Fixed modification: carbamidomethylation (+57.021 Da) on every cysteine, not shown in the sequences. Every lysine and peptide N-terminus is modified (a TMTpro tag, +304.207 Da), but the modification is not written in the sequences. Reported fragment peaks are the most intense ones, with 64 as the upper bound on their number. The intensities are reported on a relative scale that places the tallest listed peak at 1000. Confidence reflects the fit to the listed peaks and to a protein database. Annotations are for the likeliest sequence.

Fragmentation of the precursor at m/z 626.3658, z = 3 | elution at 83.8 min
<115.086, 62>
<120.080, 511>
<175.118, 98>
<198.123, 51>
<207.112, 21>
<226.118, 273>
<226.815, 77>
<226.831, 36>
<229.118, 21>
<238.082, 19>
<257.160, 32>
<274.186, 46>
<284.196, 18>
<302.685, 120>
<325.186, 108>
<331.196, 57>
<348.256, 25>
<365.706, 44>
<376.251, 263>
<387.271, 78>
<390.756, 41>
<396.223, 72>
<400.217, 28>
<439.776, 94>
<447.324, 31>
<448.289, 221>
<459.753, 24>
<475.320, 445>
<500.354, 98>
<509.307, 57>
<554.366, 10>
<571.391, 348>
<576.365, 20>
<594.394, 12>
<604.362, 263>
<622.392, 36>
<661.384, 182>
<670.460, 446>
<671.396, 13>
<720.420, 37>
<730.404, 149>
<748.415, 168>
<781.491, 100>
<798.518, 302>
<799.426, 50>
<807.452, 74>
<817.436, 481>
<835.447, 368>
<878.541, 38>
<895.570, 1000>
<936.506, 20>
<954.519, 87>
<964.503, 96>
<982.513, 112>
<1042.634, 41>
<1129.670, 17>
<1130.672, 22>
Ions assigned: 120.08 F immonium; 175.12 y1; 198.12 int PQ-CO; 226.12 int PQ; 229.12 int VE; 257.16 y2-NH3; 274.19 y2; 284.20 int VAL; 325.19 int PQV; 348.26 a1; 376.25 b1; 387.27 y3; 396.22 int PQVA; 439.78 y8-NH3 2+; 447.32 a2; 448.29 y8 2+; 475.32 b2; 500.35 y4; 509.31 int PQVAL; 554.37 y5-NH3; 571.39 y5; 576.37 a3; 604.36 b3; 622.39 int PQVALL; 661.38 b4; 670.46 y6; 720.42 a5; 730.40 b5-H2O; 748.42 b5; 781.49 y7-NH3; 798.52 y7; 807.45 a6; 817.44 b6-H2O; 835.45 b6; 878.54 y8-NH3; 895.57 y8; 954.52 a7; 964.50 b7-H2O; 982.51 b7; 1042.63 y9; 1129.67 y10; 1130.67 y10 isotope
Leading candidate: AVEGSSFPQVALLVR
Match probability: 99%
Modified residues: only the fixed ones; Formula: C79[13C]7H142N20[15N]2O24; Calculated monoisotopic mass: 1876.0743 Da; Precursor mass error: +0.7 ppm; Cleavages seen: 14 of 14; Precursor neutral mass: 1876.076 Da

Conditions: Digestion protease: trypsin. For these measurements the instrument was Orbitrap Fusion Lumos.